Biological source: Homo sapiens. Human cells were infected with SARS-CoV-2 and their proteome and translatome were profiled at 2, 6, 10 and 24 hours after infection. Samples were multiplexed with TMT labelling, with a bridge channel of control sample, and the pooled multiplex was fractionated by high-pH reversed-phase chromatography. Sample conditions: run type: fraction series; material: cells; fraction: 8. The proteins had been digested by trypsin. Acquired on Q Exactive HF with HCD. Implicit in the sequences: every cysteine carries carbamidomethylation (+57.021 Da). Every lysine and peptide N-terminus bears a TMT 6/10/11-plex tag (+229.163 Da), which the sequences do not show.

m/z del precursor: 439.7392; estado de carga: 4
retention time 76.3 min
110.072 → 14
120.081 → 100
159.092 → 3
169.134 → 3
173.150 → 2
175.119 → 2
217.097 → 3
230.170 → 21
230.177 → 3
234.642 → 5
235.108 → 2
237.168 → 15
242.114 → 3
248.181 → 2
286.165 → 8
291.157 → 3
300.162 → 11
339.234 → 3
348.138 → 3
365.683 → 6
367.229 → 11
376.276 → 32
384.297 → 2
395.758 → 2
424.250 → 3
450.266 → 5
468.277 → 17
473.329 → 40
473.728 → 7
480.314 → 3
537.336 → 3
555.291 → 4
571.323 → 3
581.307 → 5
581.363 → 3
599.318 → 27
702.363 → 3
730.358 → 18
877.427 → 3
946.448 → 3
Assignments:
110.072 → Imm-H
120.081 → Imm-F
217.097 → int FS-H2O
230.170 → cleaved tag
234.642 → b2^2+
235.108 → int FS
237.168 → y2^2+
291.157 → b3-H2O^2+
300.162 → b3^2+
339.234 → a1
365.683 → b4^2+
367.229 → b1
376.276 → y1
450.266 → b2-H2O
468.277 → b2
473.329 → y2
473.728 → b6-H2O^2+
571.323 → a3
581.307 → b3-H2O
599.318 → b3
702.363 → a4
730.358 → b4
877.427 → b5
946.448 → b6-H2O
Possible identities:
#1 HTMMFSATFPK: 99%
Formula: C75[13C]8H128N16[15N]2O19S2; Mass error: +1.3 ppm; Share of listed intensity explained: 88%; Measured neutral mass: 1754.928 Da; Stretches of unproven order: S6-F9